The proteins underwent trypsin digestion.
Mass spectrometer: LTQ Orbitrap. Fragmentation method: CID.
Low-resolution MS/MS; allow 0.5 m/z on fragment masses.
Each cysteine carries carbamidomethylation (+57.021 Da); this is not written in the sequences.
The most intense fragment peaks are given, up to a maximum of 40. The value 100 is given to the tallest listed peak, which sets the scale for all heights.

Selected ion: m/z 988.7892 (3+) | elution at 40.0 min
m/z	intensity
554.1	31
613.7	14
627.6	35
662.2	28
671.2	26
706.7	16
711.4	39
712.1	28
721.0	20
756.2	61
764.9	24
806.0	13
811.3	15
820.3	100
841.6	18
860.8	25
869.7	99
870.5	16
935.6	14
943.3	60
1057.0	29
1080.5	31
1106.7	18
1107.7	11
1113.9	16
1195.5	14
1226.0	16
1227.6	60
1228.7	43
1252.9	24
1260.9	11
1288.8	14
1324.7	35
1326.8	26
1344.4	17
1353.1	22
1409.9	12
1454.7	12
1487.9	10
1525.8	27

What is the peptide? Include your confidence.
RTQEPTQQHFSVAQVFLNNYDAENK (prob. 99%)

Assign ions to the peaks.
{"b14^2": 820.3, "b15^2": 869.7, "b13^2": 756.2, "y10": 1227.6, "b16^2": 943.3, "y10 M+1": 1228.7, "b12-H2O^2": 711.4, "b10^2": 627.6, "b9^2": 554.1, "y9": 1080.5, "b18^2": 1057.0, "y13": 1525.8, "b11^2": 671.2, "y11": 1326.8, "y22^3 or b15-H2O^2": 860.8, "b21^2": 1252.9, "b7": 841.6, "b9": 1106.7, "y21^2": 1226.0, "b19^2": 1113.9, "b20^2": 1195.5, "b24^2": 1409.9, "y12": 1454.7, "b9 M+1": 1107.7}

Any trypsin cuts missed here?
Number missed: 1, directly after R1.

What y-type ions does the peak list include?
y9, y10, y11, y12, y13 and y21.